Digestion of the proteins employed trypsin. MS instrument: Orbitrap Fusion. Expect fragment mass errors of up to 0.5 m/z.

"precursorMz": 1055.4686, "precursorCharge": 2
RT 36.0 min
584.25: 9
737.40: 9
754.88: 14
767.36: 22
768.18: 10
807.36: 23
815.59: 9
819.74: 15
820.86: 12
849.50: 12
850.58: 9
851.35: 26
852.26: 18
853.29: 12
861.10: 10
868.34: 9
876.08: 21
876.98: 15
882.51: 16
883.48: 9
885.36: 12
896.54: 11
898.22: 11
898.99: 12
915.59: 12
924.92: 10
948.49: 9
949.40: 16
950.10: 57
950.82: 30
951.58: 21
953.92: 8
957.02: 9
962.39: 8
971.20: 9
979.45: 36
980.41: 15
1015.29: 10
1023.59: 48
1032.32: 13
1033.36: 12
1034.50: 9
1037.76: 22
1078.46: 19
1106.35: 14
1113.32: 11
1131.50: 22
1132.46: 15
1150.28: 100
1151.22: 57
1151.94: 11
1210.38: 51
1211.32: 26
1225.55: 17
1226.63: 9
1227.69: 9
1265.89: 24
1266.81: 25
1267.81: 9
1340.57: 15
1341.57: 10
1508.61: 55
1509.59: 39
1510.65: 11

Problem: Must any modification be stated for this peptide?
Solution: Affirmative: oxidation on M15.

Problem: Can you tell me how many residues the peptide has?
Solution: The peptide has 19 residues.

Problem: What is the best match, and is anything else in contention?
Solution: GGGWDEPADFVQNSM[+15.9949]QLSR
Assignment confidence: confident

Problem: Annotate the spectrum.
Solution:
584.25 → b_6-H2O
737.40 → y_6
754.88 → y_13++
851.35 → y_7
885.36 → b_9
962.39 → y_8-NH3
979.45 → y_8
980.41 → y_8 isotope
1032.32 → b_10
1078.46 → y_9
1113.32 → b_11-H2O
1131.50 → b_11
1132.46 → b_11 isotope
1225.55 → y_10
1226.63 → y_10 isotope
1340.57 → y_11
1341.57 → y_11 isotope
1508.61 → y_13
1509.59 → y_13 isotope

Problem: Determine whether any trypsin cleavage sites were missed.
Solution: Zero.

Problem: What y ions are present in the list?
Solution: y6, y7, y8, y9, y10, y11 and y13.

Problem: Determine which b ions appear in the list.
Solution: b9, b10 and b11.

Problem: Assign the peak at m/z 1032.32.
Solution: The signal at m/z 1032.32 is annotated b_10: the first 10 residues (GGGWDEPADF), charge 1+.